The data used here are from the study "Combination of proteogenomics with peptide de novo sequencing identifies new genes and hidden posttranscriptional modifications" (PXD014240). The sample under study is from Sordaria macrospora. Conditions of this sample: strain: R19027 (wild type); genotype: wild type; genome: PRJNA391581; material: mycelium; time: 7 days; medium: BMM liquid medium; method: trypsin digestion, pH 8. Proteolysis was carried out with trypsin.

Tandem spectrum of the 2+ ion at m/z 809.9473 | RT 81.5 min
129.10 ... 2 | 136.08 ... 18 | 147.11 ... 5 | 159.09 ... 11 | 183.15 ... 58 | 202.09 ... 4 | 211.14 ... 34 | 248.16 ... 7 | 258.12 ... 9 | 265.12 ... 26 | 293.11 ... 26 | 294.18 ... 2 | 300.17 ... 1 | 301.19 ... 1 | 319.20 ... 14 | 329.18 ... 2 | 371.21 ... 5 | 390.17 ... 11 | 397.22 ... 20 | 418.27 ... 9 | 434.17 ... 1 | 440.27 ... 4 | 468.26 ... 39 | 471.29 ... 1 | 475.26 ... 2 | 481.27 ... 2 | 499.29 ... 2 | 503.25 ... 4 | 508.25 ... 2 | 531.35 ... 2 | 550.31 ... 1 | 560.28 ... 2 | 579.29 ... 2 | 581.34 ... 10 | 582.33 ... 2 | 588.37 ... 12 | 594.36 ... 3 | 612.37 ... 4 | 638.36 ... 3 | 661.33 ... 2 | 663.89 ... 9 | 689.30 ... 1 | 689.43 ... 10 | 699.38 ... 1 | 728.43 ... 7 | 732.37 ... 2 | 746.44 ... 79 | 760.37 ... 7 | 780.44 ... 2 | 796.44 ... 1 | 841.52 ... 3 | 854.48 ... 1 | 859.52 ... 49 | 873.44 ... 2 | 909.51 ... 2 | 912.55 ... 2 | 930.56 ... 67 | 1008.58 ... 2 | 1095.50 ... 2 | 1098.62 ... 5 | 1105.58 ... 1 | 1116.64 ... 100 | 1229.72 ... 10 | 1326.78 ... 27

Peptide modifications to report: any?
Modifications to report: none.

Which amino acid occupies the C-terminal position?
K (lysine).

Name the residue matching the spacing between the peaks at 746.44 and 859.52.
Gap 113.08: leucine or isoleucine (L/I), residue mass 113.08.

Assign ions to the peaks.
147.11 (y1 +K), 248.16 (y2 +T), 319.20 (y3 +A), 418.27 (y4 +V), 531.35 (y5 +L), 588.37 (y6 +G), 746.44 (y8 +GT), 859.52 (y9 +I), 930.56 (y10 +A), 1116.64 (y11 +W), 1229.72 (y12 +I), 1326.78 (y13 +P), 663.89 (y13(2+)), 293.11 (b2 +YE), 390.17 (b3 +P), 503.25 (b4 +I), 760.37 (b6 +WA), 129.10 (y1-H2O), 301.19 (y3-H2O), 728.43 (y8-H2O), 841.52 (y9-H2O), 912.55 (y10-H2O), 550.31 (y11-NH3(2+)), 265.12 (a2), 475.26 (a4), 732.37 (a6), 183.15 (int(PI-CO)), 211.14 (int(PI)), 258.12 (int(WA)), 300.17 (int(IW)), 329.18 (int(IGTG)), 371.21 (int(IWA)), 397.22 (int(PIW)), 468.26 (int(PIWA)), 581.34 (int(PIWAI)), 638.36 (int(PIWAIG)), 136.08 (immonium Y), 159.09 (immonium W)

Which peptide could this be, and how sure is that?
YEPIWAIGTGLVATK
Estimated probability: 99%

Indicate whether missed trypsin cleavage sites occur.
Zero.

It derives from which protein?
Triosephosphate isomerase (SMACR_02004, A0A8S8ZJU5), residues 166 to 180.